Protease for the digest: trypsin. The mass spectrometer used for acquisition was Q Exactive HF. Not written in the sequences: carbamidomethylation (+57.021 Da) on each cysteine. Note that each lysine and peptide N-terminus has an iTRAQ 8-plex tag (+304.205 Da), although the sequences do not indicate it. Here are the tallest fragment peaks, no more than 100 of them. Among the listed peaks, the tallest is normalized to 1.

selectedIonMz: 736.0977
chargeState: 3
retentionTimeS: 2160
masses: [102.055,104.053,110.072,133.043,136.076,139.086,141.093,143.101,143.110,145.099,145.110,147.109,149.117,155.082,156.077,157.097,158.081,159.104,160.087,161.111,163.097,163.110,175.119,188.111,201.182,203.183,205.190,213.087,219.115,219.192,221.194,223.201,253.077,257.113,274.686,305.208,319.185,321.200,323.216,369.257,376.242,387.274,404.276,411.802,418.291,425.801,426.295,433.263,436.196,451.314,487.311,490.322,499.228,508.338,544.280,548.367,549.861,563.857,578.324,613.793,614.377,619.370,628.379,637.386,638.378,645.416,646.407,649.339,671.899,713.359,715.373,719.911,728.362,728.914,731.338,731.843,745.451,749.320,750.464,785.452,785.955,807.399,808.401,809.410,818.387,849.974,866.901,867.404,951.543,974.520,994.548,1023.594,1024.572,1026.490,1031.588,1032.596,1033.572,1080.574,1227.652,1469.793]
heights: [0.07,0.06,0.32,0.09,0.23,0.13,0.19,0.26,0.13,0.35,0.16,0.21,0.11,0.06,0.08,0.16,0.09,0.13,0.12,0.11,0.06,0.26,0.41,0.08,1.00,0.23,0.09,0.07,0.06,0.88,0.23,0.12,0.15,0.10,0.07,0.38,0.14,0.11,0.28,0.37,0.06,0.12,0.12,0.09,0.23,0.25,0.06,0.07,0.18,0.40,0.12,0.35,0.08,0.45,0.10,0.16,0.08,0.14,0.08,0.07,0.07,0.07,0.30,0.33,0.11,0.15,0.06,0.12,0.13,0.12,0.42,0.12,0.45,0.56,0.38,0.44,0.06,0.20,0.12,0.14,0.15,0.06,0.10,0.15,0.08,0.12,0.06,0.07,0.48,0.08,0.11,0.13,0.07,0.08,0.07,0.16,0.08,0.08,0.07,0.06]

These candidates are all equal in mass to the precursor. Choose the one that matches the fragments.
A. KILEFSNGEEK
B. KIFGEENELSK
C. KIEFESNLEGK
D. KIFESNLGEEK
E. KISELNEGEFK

KIEFESNLEGK, option C. Matched b and y ions by option: 4 for A, 4 for B, 17 for C, 6 for D and 4 for E.

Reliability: confident, 99%
Peak identities:
451.31: y1
508.34: y2
637.39: y3
750.46: y4
951.54: y6
1080.57: y7
1227.65: y8
1469.79: y10
369.26: b1++
425.80: b2++
490.32: b3++
563.86: b4++
628.38: b5++
671.90: b6++
728.91: b7++
785.45: b8++
849.97: b9++
619.37: y3-H2O
719.91: b7-H2O++
102.06: imm E
785.96: b8++ iso1